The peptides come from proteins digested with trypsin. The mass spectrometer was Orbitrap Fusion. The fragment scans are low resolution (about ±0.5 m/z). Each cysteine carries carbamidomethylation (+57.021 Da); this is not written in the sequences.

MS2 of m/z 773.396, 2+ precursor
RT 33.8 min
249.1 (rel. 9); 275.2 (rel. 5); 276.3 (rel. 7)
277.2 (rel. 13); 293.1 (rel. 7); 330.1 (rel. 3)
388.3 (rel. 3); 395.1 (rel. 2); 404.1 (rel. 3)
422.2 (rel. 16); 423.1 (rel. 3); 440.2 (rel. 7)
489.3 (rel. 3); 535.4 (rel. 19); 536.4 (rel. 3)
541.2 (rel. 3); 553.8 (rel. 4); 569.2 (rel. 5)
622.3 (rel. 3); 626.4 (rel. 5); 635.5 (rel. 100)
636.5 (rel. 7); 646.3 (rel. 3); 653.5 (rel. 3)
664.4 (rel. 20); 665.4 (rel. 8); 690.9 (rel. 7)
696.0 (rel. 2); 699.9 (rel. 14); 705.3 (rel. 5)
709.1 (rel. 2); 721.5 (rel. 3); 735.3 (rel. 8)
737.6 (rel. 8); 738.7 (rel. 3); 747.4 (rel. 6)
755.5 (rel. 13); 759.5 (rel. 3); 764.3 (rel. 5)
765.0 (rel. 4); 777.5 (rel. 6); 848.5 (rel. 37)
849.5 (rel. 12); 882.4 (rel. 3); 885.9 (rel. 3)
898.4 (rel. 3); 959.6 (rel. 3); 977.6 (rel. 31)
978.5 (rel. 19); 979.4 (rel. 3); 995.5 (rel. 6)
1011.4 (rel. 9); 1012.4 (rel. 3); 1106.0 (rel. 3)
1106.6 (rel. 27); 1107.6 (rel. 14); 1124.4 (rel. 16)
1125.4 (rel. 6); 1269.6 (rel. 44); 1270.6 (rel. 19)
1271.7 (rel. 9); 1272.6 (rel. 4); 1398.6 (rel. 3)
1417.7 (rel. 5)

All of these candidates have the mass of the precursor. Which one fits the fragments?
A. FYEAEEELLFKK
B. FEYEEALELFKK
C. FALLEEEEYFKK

FEYEEALELFKK, labeled B. Matched ions (b and y): 13 for A, 21 for B and 7 for C.

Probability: 99%
Fragment matches: {"a(2)": 249.1, "y(2)": 275.2, "b(2)": 277.2, "b(3)-H2O or y(3)": 422.2, "b(3)": 440.2, "y(8)++": 489.3, "y(4)": 535.4, "y(4) isotope": 536.4, "a(4)": 541.2, "y(9)++": 553.8, "b(4)": 569.2, "y(10)++": 635.5, "y(5)-H2O": 646.3, "y(5)": 664.4, "y(5) isotope": 665.4, "y(11)++": 699.9, "y(6)-H2O": 759.5, "y(6)": 777.5, "y(7)": 848.5, "y(7) isotope": 849.5, "b(7)": 882.4, "y(8)-H2O": 959.6, "y(8)": 977.6, "y(8) isotope": 978.5, "b(8)": 1011.4, "b(8) isotope": 1012.4, "y(9)": 1106.6, "y(9) isotope": 1107.6, "b(9)": 1124.4, "b(9) isotope": 1125.4, "y(10)": 1269.6, "y(10) isotope": 1270.6}